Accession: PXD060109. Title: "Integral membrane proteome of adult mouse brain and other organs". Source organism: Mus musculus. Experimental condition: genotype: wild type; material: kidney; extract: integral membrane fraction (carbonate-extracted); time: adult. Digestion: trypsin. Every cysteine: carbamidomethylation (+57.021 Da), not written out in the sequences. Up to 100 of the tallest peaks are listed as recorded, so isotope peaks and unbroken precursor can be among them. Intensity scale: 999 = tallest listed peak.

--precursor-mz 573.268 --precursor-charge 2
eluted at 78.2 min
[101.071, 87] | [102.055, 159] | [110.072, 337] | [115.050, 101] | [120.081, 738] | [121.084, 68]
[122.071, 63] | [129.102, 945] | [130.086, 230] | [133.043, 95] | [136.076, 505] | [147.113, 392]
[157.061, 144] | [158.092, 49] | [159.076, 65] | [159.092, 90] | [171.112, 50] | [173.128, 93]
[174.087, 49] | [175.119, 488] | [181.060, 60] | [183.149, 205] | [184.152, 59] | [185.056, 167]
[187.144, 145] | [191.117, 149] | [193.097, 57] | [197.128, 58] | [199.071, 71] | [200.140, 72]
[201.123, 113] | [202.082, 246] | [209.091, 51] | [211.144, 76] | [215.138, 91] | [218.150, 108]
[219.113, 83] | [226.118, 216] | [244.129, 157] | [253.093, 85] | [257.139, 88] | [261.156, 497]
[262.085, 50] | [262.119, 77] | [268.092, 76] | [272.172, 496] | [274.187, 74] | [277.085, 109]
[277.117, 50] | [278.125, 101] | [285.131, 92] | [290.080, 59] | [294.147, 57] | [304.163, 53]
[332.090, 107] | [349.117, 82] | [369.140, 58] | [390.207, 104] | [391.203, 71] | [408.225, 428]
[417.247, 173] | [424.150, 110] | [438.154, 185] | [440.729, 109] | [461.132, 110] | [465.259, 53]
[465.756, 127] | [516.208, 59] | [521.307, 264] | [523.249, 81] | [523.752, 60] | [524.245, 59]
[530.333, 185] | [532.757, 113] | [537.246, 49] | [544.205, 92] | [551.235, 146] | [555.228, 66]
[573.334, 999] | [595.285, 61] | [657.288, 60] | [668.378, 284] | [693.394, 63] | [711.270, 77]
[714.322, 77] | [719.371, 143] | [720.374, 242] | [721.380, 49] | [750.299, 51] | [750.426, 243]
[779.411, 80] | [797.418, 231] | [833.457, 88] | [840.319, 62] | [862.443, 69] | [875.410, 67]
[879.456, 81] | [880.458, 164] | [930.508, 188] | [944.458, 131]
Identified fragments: y1 (147.113); y2 (261.156); y3 (408.225); y4 (521.307); y5 (668.378); y6 (797.418); y7 (944.458); b2 (202.082); b3 (349.117); y1-H2O (129.102); y1-NH3 (130.086); y2-NH3 (244.129); y6-H2O (779.411); y6-H2O++ (390.207); y7-CH4SO (880.458); b2-NH3 (185.056); b3-NH3 (332.090); b4-NH3 (461.132); a2 (174.087); internal M[Oxidation]EF (424.150); E immonium (102.055); F immonium (120.081); F immonium isotope (121.084)
Plausible peptides: {"SNM[Oxidation]EFLFNK": "99%"}
Modifications: oxidation on M3 | Monoisotopic mass: 1144.5223 Da | Explained intensity: 38% | Bonds covered: 7 of 8 | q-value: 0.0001 | Source protein: Dolichyl-diphosphooligosaccharide--protein glycosyltransferase subunit MAGT1 (Magt1, Q9CQY5) | Measured neutral mass: 1144.521 Da | Residues whose order the peaks leave open: S1-N2